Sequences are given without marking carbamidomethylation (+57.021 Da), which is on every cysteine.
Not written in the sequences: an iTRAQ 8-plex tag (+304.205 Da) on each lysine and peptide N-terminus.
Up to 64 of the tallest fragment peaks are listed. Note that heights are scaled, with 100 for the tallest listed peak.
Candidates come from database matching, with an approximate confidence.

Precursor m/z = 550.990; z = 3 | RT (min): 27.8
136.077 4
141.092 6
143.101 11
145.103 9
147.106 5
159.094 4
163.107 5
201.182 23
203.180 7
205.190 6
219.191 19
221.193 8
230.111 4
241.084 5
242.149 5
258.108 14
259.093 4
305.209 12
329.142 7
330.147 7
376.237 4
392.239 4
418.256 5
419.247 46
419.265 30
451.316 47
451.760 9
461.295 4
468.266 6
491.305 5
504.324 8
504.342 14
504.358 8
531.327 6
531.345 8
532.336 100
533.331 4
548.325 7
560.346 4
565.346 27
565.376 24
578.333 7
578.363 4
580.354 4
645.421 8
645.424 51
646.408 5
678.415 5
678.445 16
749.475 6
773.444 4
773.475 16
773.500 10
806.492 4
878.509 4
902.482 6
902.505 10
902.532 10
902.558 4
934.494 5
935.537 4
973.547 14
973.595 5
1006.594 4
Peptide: NLIQEALNK (prob. 99%)
Mods: only the fixed ones | Monoisotopic mass: 1649.9926 Da | Matched intensity: 51% | Backbone bonds with an ion: 7 of 8 | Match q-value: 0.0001 | Observed mass: 1649.948 Da | Order not shown by the fragments: L7-N8
Fragment annotation: b2 532.336; b3 645.424; y1 451.316; b1 419.247; b4 773.475; y3 678.445; a2 504.342; internal QE 258.108; b6 973.547; tag ion 305.209; b5 902.532; internal QEA 329.142; y2-NH3 548.325; y4 749.475; internal IQ 242.149; y7(2+) 560.346; y6 1006.594; internal QE-CO 230.111; y5 878.509

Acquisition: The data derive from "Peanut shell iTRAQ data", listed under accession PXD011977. This one is from Arachis hypogaea. Conditions of this sample: run type: fraction series; material: shell; extract: high-pH reversed-phase peptide fraction; itraq channels: mixed treatment conditions. Protease for the digest: trypsin. Mass spectrometer used: TripleTOF 5600.